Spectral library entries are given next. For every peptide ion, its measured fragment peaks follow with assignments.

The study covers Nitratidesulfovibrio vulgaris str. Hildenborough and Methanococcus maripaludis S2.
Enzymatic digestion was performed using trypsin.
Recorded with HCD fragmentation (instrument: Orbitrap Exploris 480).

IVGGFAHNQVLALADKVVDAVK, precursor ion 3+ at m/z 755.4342
- mass_to_charge=120.081; rel=19; id=immonium F
- mass_to_charge=129.103; rel=41; id=y1-H2O
- mass_to_charge=130.086; rel=15; id=y1-NH3
- mass_to_charge=136.076; rel=45
- mass_to_charge=147.113; rel=32; id=y1
- mass_to_charge=159.113; rel=58; id=y3 2+
- mass_to_charge=173.129; rel=16
- mass_to_charge=185.165; rel=93; id=a2
- mass_to_charge=187.108; rel=20
- mass_to_charge=213.160; rel=36; id=b2
- mass_to_charge=317.219; rel=21; id=y3
- mass_to_charge=379.743; rel=9; id=y7 2+
- mass_to_charge=432.245; rel=11; id=y4
- mass_to_charge=462.739; rel=18; id=b9 2+
- mass_to_charge=472.774; rel=9; id=y9 2+
- mass_to_charge=498.272; rel=19
- mass_to_charge=512.275; rel=19; id=b10 2+
- mass_to_charge=529.324; rel=9; id=y10 2+
- mass_to_charge=531.316; rel=13; id=y5
- mass_to_charge=604.336; rel=11; id=b12 2+
- mass_to_charge=630.388; rel=17; id=y6
- mass_to_charge=645.322; rel=10
- mass_to_charge=684.717; rel=36; id=y20 3+
- mass_to_charge=699.369; rel=9
- mass_to_charge=712.308; rel=10
- mass_to_charge=717.739; rel=26; id=y21 3+
- mass_to_charge=718.071; rel=39; id=y21 3+ 13C
- mass_to_charge=727.439; rel=9
- mass_to_charge=758.486; rel=13; id=y7
- mass_to_charge=809.902; rel=16
- mass_to_charge=811.383; rel=18
- mass_to_charge=812.421; rel=11
- mass_to_charge=832.875; rel=13
- mass_to_charge=845.423; rel=19
- mass_to_charge=860.495; rel=24; id=y16 2+
- mass_to_charge=868.441; rel=10
- mass_to_charge=873.511; rel=26; id=y8
- mass_to_charge=882.414; rel=14
- mass_to_charge=896.014; rel=15; id=y17 2+
- mass_to_charge=915.949; rel=9
- mass_to_charge=924.472; rel=27; id=b9
- mass_to_charge=944.543; rel=38; id=y9
- mass_to_charge=953.521; rel=9
- mass_to_charge=958.961; rel=10
- mass_to_charge=959.464; rel=14
- mass_to_charge=974.538; rel=11; id=b19 2+
- mass_to_charge=975.047; rel=15; id=b19 2+ 13C
- mass_to_charge=995.512; rel=15
- mass_to_charge=998.062; rel=9; id=y19 2+
- mass_to_charge=1018.059; rel=13; id=y20-NH3 2+
- mass_to_charge=1023.538; rel=29; id=b10
- mass_to_charge=1026.571; rel=100; id=y20 2+
- mass_to_charge=1028.047; rel=11
- mass_to_charge=1040.497; rel=10
- mass_to_charge=1040.989; rel=19
- mass_to_charge=1057.628; rel=22; id=y10
- mass_to_charge=1076.110; rel=16; id=y21 2+
- mass_to_charge=1076.600; rel=25
- mass_to_charge=1077.084; rel=10
- mass_to_charge=1108.600; rel=10
- mass_to_charge=1128.668; rel=26; id=y11
- mass_to_charge=1136.623; rel=10; id=b11
- mass_to_charge=1207.662; rel=19; id=b12
- mass_to_charge=1241.756; rel=15; id=y12
Match confidence: very strong, 99%

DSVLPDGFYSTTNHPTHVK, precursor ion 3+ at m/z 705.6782
- mass_to_charge=110.072; rel=5; id=immonium H
- mass_to_charge=129.102; rel=13; id=y1-H2O
- mass_to_charge=130.087; rel=4; id=y1-NH3
- mass_to_charge=136.076; rel=5; id=immonium Y
- mass_to_charge=147.113; rel=10; id=y1
- mass_to_charge=175.072; rel=6; id=a2
- mass_to_charge=185.165; rel=4
- mass_to_charge=199.181; rel=17
- mass_to_charge=203.067; rel=13; id=b2
- mass_to_charge=213.087; rel=6; id=PD internal
- mass_to_charge=227.176; rel=14
- mass_to_charge=242.151; rel=4
- mass_to_charge=246.182; rel=10; id=y2
- mass_to_charge=256.131; rel=5
- mass_to_charge=270.109; rel=9; id=PDG internal
- mass_to_charge=274.140; rel=4; id=a3
- mass_to_charge=284.125; rel=76; id=b3-H2O
- mass_to_charge=302.135; rel=42; id=b3
- mass_to_charge=355.235; rel=8
- mass_to_charge=371.178; rel=4
- mass_to_charge=383.243; rel=4; id=y3
- mass_to_charge=389.183; rel=13
- mass_to_charge=415.220; rel=6; id=b4
- mass_to_charge=417.178; rel=11; id=PDGF internal
- mass_to_charge=440.324; rel=5
- mass_to_charge=484.285; rel=6; id=y4
- mass_to_charge=530.367; rel=6
- mass_to_charge=552.246; rel=7
- mass_to_charge=556.822; rel=7
- mass_to_charge=567.607; rel=15
- mass_to_charge=580.237; rel=6
- mass_to_charge=581.343; rel=23; id=y5
- mass_to_charge=592.340; rel=22
- mass_to_charge=634.313; rel=4; id=y11-NH3 2+
- mass_to_charge=642.824; rel=6; id=y11 2+
- mass_to_charge=648.883; rel=5
- mass_to_charge=649.386; rel=6
- mass_to_charge=718.402; rel=6; id=y6
- mass_to_charge=728.319; rel=8
- mass_to_charge=742.449; rel=18
- mass_to_charge=744.868; rel=20; id=y13 2+
- mass_to_charge=763.856; rel=4
- mass_to_charge=777.857; rel=7
- mass_to_charge=802.382; rel=12; id=y14 2+
- mass_to_charge=812.457; rel=4
- mass_to_charge=813.484; rel=17
- mass_to_charge=832.448; rel=5; id=y7
- mass_to_charge=833.403; rel=4
- mass_to_charge=841.905; rel=11; id=y15-H2O 2+
- mass_to_charge=842.400; rel=13; id=y15-NH3 2+
- mass_to_charge=850.908; rel=100; id=y15 2+
- mass_to_charge=874.432; rel=4
- mass_to_charge=907.451; rel=19; id=y16 2+
- mass_to_charge=922.960; rel=4
- mass_to_charge=933.492; rel=8; id=y8
- mass_to_charge=942.529; rel=18
- mass_to_charge=1034.543; rel=9; id=y9
- mass_to_charge=1112.635; rel=9
- mass_to_charge=1120.472; rel=9
- mass_to_charge=1121.570; rel=23; id=y10
- mass_to_charge=1164.671; rel=4
- mass_to_charge=1165.664; rel=5
- mass_to_charge=1183.674; rel=16
- mass_to_charge=1284.638; rel=14; id=y11
Match confidence: very strong, 99%